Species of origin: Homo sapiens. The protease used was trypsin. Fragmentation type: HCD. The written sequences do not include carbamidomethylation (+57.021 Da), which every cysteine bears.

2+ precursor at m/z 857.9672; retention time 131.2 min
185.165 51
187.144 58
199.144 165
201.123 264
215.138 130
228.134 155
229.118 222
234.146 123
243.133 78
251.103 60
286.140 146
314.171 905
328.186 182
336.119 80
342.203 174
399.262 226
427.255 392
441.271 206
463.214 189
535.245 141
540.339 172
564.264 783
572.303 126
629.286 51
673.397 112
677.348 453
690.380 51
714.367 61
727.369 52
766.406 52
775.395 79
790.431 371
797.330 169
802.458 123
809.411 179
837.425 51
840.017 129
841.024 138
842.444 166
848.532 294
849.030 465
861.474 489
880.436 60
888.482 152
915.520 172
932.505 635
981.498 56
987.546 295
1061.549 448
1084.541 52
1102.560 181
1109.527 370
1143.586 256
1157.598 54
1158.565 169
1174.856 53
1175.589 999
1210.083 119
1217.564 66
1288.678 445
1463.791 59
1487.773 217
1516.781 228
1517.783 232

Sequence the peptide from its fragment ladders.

Precursor record: m/z 857.9672 | charge 2+ | neutral mass 1713.920 Da.

y-ion series, C-terminus onward, starting at 19.018 (water plus a proton):
y2 234.146: +215.128 = possibly K + S
y4 463.214: +229.068 = possibly D + N
y5 564.264: +101.050 = T
y6 677.348: +113.084 = L/I
y7 790.431: +113.083 = L/I
y8 861.474: +71.043 = A
y9 932.505: +71.031 = A
y10 1061.549: +129.044 = a gap consistent with E
y11 1175.589: +114.040 = N
y12 1288.678: +113.089 = L/I
y14 1516.781: +228.103 = possibly D + L/I, or E + V, or M + P, or N + N
Between the last y ion and the whole peptide (MH+): 198.15 = a gap consistent with V + V

b series, reading in from the N-terminus, initial value a proton (1.007):
b2 199.144: +198.137 = a gap consistent with V + V
b3 314.171: +115.027 = D
b4 427.255: +113.084 = L/I
b5 540.339: +113.084 = L/I

These steps get as far as (198.137 Da)DLLN(129.044 Da)AALLT(229.068 Da)(215.128 Da), leaving the gaps open. Mass does not tell L from I, so L stands for either.

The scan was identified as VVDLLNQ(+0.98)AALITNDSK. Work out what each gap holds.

198.137: VV, 198.137 by calculation
129.044: Q(+0.98), 129.043 by calculation
229.068: ND, 229.070 by calculation
215.128: SK, 215.127 by calculation
Peptide mass: 1713.915 Da (calculated).

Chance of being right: 98%
Annotated peaks:
187.144 int. IT-CO
199.144 b2
201.123 int. DL-CO
215.138 int. IT
228.134 int. LN
229.118 int. DL
234.146 y2
314.171 b3
328.186 int. VDL
342.203 int. DLL
399.262 a4
427.255 b4
441.271 int. VDLL
463.214 y4
540.339 b5
564.264 y5
677.348 y6
766.406 b7-NH3
790.431 y7
861.474 y8
932.505 y9
1061.549 y10
1158.565 y11-NH3
1175.589 y11
1288.678 y12
1463.791 b14-H2O
1516.781 y14
1517.783 y14 iso1